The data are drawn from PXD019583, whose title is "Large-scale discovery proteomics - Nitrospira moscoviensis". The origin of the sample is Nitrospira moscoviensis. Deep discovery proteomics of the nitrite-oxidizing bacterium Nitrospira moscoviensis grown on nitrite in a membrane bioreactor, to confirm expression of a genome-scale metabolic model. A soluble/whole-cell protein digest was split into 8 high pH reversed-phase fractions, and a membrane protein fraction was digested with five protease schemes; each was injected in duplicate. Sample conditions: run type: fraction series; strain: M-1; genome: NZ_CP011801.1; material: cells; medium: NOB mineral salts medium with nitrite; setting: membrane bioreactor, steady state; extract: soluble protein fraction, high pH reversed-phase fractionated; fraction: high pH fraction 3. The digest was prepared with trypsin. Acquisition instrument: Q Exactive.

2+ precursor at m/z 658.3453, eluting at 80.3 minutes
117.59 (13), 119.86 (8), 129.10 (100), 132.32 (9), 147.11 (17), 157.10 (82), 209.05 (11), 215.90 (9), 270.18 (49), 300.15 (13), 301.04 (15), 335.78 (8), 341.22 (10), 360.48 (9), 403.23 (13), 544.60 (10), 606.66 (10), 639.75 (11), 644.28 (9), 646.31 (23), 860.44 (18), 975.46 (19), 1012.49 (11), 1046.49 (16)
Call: [Carbamyl]-ILADTLDQANAK
Estimated probability: 0.90
PTMs: carbamylation on the N-terminus; Formula: C55H94N16O21; Precursor error: -1.4 ppm; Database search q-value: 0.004; Source protein: Isocitrate dehydrogenase [NADP] (idh, A0A0K2G8E9); Location: 629-640; Measured neutral mass: 1314.676 Da; Order not fixed by the main ion series: T5-L6, D7-Q8, A9-A11
Assignments:
129.10 a1
147.11 y1
157.10 b1
270.18 b2
300.15 internal LAD
341.22 b3
403.23 y4
646.31 y6
860.44 y8
975.46 y9